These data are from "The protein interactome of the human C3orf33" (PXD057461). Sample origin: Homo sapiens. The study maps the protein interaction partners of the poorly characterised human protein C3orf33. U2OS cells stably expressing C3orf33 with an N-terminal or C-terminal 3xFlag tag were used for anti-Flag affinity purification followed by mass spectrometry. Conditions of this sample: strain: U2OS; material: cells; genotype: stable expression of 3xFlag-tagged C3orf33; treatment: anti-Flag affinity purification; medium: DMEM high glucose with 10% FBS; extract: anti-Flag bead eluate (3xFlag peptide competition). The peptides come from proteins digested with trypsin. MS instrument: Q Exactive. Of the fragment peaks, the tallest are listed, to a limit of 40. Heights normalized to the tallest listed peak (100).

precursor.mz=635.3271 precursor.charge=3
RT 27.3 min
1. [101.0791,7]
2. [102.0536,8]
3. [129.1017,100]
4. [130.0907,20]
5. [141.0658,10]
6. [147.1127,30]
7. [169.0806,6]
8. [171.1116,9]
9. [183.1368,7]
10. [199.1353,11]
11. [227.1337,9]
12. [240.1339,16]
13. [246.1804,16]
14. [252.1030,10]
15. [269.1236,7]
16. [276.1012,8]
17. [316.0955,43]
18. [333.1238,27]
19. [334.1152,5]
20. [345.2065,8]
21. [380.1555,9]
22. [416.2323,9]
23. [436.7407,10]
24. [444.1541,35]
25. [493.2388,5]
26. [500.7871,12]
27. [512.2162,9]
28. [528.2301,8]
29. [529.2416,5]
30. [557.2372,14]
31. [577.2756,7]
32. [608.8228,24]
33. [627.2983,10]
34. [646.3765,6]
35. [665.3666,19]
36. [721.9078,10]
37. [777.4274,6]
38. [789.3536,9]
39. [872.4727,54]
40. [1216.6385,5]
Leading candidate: EGM[Oxidation]QLISEKPETEAVVK (very strong, 99%)
Elemental formula: C81H138N20O30S; Error: -0.7 ppm; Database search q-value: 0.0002; Protein: Spectrin beta chain, non-erythrocytic 1 (SPTBN1, Q01082); Position in protein: 1336-1352; Species: Homo sapiens
Peaks accounted for: a1 at 102.05 | y1-H2O at 129.10 | y1 at 147.11 | int AV at 171.11 | y2 at 246.18 | int M[Oxidation]Q at 276.10 | b3-H2O at 316.10 | int GM[Oxidation]Q at 333.12 | y8++ at 436.74 | b4-H2O at 444.15 | y9++ at 500.79 | int PETEA at 528.23 | b5-H2O at 557.24 | y11++ at 608.82 | int PETEAV at 627.30 | y6 at 646.38 | y12++ at 665.37 | y13++ at 721.91 | y14-NH3++ at 777.43 | y8 at 872.47 | y11 at 1216.64